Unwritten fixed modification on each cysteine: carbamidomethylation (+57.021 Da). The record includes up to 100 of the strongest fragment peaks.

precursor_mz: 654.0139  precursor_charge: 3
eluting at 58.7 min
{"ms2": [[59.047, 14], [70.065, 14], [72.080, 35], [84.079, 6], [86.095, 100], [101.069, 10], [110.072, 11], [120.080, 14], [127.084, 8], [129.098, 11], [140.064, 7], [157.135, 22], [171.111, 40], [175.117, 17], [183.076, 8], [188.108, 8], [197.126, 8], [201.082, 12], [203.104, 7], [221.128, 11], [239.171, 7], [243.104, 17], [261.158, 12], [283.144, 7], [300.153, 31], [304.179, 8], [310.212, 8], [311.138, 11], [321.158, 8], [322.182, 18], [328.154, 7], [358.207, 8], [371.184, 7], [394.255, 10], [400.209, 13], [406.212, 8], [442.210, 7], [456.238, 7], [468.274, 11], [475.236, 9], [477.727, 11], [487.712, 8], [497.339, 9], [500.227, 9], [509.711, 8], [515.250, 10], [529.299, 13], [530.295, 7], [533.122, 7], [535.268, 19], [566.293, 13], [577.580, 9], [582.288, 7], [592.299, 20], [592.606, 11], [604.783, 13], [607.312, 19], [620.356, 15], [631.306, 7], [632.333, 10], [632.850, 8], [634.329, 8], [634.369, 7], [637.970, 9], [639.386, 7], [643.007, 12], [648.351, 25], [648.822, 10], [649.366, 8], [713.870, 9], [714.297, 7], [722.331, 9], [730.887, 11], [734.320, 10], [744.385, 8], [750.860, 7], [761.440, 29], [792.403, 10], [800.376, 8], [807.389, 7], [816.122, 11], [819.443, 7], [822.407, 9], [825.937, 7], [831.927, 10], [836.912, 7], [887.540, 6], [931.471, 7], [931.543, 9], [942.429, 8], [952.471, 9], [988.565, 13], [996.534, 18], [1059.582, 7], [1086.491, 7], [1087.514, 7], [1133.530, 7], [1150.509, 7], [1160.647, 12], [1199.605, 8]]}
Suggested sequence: VAEAEEK[+43.0058]TAGGLLLTEASK - high
PTMs: carbamylation on K7
Chemical formula: C83H142N22O32
Theoretical neutral mass: 1959.0161 Da
Error: +1.9 ppm
Bond coverage: 12 of 18
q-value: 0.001
Observed mass: 1959.020 Da
Order not fixed by the main ion series: V1-A2, E6-K7, T15-K19
Explained peaks: Imm-V = 72.080; Imm-K-17 = 84.079; Imm-L/I = 86.095; b2 = 171.111; b3 = 300.153; b4 = 371.184; b8-18(2+) = 442.210; b9-18(2+) = 477.727; b5 = 500.227; b10(2+) = 515.250; y11(2+) = 530.295; y5 = 535.268; y6 = 648.351; y14(2+) = 730.887; y7 = 761.440; b7 = 800.376; y16-17(2+) = 822.407; y9 = 931.543; y10 = 988.565; y11 = 1059.582; b11 = 1086.491; y12 = 1160.647; b12 = 1199.605

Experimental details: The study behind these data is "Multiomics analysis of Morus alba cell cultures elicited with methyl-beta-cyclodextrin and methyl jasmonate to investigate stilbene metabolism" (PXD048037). The biological source of the sample is Morus alba. Lyophilized cells washed, phenol protein extraction, methanol/ammonium acetate precipitation, trypsin digestion, C18 cleanup; Agilent 1290 UHPLC with AdvanceBio Peptide mapping column, 3-40% ACN gradient, 6550 iFunnel Q-TOF, Auto MS/MS top 20, label-free. Experimental condition: material: suspension culture cells; extract: total protein, phenol extraction, tryptic digest. The digestion used trypsin. The mass spectrometer used was 6550 iFunnel Q-TOF LC/MS, with CID as the fragmentation method.